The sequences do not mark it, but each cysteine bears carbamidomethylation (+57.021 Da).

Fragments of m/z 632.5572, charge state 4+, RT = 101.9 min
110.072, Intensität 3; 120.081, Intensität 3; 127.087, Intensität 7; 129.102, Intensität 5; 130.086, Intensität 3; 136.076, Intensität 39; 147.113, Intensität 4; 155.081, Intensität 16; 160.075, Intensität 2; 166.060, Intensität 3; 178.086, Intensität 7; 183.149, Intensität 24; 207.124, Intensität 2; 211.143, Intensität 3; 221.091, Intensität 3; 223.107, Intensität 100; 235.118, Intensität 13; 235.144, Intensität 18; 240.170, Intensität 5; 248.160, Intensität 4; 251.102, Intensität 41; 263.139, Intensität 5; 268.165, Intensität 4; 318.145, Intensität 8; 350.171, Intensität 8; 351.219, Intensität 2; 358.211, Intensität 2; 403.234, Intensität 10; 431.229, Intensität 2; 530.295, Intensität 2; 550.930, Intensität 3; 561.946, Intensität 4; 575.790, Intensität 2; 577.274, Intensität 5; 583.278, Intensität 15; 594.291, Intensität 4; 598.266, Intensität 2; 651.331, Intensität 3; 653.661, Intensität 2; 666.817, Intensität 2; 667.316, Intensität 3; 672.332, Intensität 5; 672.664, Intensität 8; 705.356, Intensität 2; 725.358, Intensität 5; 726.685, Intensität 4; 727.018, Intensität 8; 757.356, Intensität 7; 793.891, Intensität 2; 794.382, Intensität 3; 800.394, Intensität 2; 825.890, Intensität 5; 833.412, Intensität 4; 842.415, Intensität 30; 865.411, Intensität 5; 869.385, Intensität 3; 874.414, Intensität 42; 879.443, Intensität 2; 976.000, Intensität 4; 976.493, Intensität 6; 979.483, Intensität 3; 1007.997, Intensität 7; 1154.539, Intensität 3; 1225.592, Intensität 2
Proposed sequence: SYVYGPIPHTFDRDWVAM[+15.9949]QTK
Posterior probability: 0.99
Could also be: -
Modified residues: oxidation on M18; Theoretical neutral mass: 2526.2002 Da; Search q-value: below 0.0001; Order not fixed by the main ion series: S1-Y2, T10-D12, R13-D14, W15-V16, A17-Q19
Peaks accounted for:
* 223.107 = a2
* 874.414 = y14++
* 251.102 = b2
* 136.076 = immonium Y
* 842.415 = y14-CH4SO++
* 183.149 = internal PI-CO
* 235.144 = internal YV-CO
* 155.081 = internal GP
* 583.278 = y14+++
* 235.118 = internal PH
* 672.664 = y17+++ M+1
* 727.018 = y18+++ M+1
* 350.171 = b3
* 318.145 = internal YGP
* 127.087 = internal GP-CO
* 757.356 = y12++
* 1007.997 = y17++
* 976.493 = y17-CH4SO++ M+1
* 865.411 = y14-H2O++
* 129.102 = y1-H2O
* 672.332 = y17+++
* 725.358 = y12-CH4SO++
* 825.890 = y13++
* 263.139 = internal YV
* 976.000 = y17-CH4SO++
* 248.160 = y2
* 268.165 = internal GPI
* 594.291 = y5
* 147.113 = y1
* 726.685 = y18+++
* 211.143 = internal PI
* 550.930 = y13+++
* 979.483 = y16++
* 110.072 = immonium H
* 221.091 = internal YG
* 667.316 = b6
* 120.081 = immonium F
* 130.086 = y1-NH3
* 530.295 = y5-CH4SO
* 431.229 = internal YGPI
* 793.891 = y13-CH4SO++
* 879.443 = y7
* 207.124 = internal PH-CO
* 358.211 = y3-H2O
* 575.790 = y9++
* 598.266 = internal PHTFD

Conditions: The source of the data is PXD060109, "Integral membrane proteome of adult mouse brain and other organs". The specimen is from Mus musculus. Recorded for this sample: genotype: wild type; material: heart; extract: integral membrane fraction (carbonate-extracted); time: adult. Enzyme: trypsin.